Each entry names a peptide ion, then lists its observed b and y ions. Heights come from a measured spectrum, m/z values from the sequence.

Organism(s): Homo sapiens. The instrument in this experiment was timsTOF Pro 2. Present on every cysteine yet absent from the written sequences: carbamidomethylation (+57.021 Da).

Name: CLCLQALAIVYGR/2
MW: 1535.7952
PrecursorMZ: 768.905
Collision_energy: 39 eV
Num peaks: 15
274.122 14 b2
395.204 94 y3
434.153 67 b3
494.272 42 y4
547.237 11 b4
607.356 57 y5
675.295 24 b5
678.393 57 y6
746.332 45 b6
791.477 100 y7
859.416 42 b7
862.515 57 y8
990.573 60 y9
1103.657 14 y10
1263.688 13 y11

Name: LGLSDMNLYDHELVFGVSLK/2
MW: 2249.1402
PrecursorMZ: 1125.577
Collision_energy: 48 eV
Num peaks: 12
260.197 18 y2
347.229 100 y3
486.256 19 b5
503.319 46 y5
650.387 21 y6
731.339 72 b7
749.456 18 y7
862.540 75 y8
1122.514 56 b10
1243.668 86 y11
1406.731 19 y12
1600.768 98 b14

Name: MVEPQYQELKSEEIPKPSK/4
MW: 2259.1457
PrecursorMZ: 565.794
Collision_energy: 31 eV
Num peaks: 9
331.198 75 y3
459.293 34 y4
556.345 94 y5
571.824 66 y10 2+
628.366 100 y11 2+
669.429 69 y6
927.515 56 y8
1014.547 75 y9
1142.642 32 y10

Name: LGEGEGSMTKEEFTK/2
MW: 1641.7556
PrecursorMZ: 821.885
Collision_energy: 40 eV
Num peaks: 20
248.160 99 y2
300.155 28 b3
357.177 39 b4
395.229 12 y3
486.219 48 b5
524.271 100 y4
543.241 25 b6
630.273 33 b7
653.314 69 y5
781.409 62 y6
862.361 28 b9
882.457 13 y7
1013.497 59 y8
1119.499 45 b11
1157.551 51 y10
1248.541 14 b12
1286.593 29 y11
1343.615 79 y12
1496.657 64 b14
1529.679 14 y14

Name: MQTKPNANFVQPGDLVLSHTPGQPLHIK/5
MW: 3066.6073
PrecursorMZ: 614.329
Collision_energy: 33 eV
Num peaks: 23
260.197 50 y2
397.256 56 y3
443.216 34 b8 2+
445.266 100 y8 2+
510.340 34 y4
516.750 61 b9 2+
564.320 41 y10 2+
607.393 41 y5
607.836 43 y11 2+
664.378 35 y12 2+
700.345 9 b6
713.912 16 y13 2+
770.454 10 y14 2+
771.382 36 b7
827.967 27 y15 2+
856.478 27 y16 2+
885.425 50 b8
889.525 17 y8
905.005 44 y17 2+
990.573 30 y9
1032.493 7 b9
1214.664 7 y11
1327.748 16 y12